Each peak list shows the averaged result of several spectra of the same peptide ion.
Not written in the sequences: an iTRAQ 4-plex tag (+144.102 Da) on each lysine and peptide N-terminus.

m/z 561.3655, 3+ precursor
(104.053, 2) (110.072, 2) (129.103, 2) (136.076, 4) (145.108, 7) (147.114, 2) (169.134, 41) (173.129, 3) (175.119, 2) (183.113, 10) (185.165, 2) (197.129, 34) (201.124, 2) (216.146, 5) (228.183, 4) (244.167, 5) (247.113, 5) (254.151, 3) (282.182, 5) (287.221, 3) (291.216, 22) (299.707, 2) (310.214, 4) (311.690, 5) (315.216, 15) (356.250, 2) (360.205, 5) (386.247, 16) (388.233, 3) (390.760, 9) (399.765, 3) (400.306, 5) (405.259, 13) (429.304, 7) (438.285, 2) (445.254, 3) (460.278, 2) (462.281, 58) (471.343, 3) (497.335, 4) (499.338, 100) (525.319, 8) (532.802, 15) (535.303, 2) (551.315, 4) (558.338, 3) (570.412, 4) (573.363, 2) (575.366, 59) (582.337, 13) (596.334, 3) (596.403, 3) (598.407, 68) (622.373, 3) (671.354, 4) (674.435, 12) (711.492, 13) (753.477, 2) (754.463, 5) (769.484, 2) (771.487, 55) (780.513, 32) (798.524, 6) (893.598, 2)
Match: AVLAVLSIPVIGNK (firm, 99%)
Modifications: only the fixed ones
Backbone bonds with an ion: 12 of 13
Labelled peaks:
| m/z | ion |
|---|---|
| 145.108 | tag ion |
| 169.134 | internal-PV-CO |
| 173.129 | internal-LS-CO |
| 183.113 | internal-LS-H2O |
| 197.129 | internal-PV |
| 201.124 | internal-LS |
| 216.146 | b1 |
| 287.221 | a2 |
| 291.216 | y1 |
| 310.214 | internal-IPV |
| 315.216 | b2 |
| 386.247 | y6++ |
| 388.233 | y2-NH3 |
| 400.306 | a3 |
| 405.259 | y2 |
| 445.254 | y3-NH3 |
| 462.281 | y3 |
| 471.343 | a4 |
| 499.338 | b4 |
| 558.338 | y4-NH3 |
| 570.412 | a5 |
| 575.366 | y4 |
| 598.407 | b5 |
| 674.435 | y5 |
| 711.492 | b6 |
| 754.463 | y6-NH3 |
| 771.487 | y6 |
| 780.513 | b7-H2O |
| 798.524 | b7 |
| 893.598 | b8-H2O |

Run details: Sample: Plasmodium falciparum. MS/MS fragmentation: HCD.